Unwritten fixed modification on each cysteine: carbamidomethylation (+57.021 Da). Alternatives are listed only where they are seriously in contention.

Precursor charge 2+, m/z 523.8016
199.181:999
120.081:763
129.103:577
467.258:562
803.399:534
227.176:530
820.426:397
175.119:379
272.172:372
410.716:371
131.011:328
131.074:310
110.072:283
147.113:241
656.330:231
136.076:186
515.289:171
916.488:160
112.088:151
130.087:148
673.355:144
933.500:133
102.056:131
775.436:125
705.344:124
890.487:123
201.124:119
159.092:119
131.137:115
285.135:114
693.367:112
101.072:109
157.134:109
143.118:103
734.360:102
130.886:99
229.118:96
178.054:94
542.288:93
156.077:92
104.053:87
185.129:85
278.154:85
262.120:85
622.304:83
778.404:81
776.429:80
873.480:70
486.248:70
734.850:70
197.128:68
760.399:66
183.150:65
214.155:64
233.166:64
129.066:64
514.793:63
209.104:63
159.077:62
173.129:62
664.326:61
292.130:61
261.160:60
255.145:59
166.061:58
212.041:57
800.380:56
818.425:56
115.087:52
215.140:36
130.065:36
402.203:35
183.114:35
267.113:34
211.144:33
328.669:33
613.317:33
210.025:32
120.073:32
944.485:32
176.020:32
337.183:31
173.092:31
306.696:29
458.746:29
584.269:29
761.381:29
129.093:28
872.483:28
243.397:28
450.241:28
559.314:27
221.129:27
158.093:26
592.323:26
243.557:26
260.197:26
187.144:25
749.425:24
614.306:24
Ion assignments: 104.053 = immonium M | 112.088 = immonium R-NH3 | 120.081 = immonium F | 158.093 = y1-NH3 | 175.119 = y1 | 199.181 = a2 | 227.176 = b2 | 233.166 = int LF-CO | 255.145 = y2-NH3 | 261.160 = int LF | 262.120 = int FN | 272.172 = y2 | 328.669 = y5-NH3²⁺ | 337.183 = y5²⁺ | 402.203 = y6-NH3²⁺ | 410.716 = y6²⁺ | 458.746 = y7-NH3²⁺ | 467.258 = y7²⁺ | 514.793 = prec-H2O²⁺ | 515.289 = prec-NH3²⁺ | 542.288 = y4-NH3 | 559.314 = y4 | 656.330 = y5-NH3 | 673.355 = y5 | 775.436 = b6 | 803.399 = y6-NH3 | 820.426 = y6 | 872.483 = b7 | 916.488 = y7-NH3
Top hit: ILFNMRPR, very strong
Modified residues: none | Theoretical neutral mass: 1045.5855 Da | Error: +3.0 ppm | Intensity explained: 52% | Bonds covered: 6 of 7 | Protein match: Inositol 1,4,5-trisphosphate-gated calcium channel ITPR2 (ITPR2, Q14571) | Precursor neutral mass: 1045.589 Da | Residues the ladder does not order: M5-R6

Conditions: The material is from Homo sapiens. Conditions of this sample: strain: HUVEC; material: endothelial cell lysate immunoprecipitate; treatment: untreated; time: 0 min; method: nanoLC-MS/MS Q Exactive, label-free DDA. Digestion was done with trypsin. MS2 fragmentation method: HCD.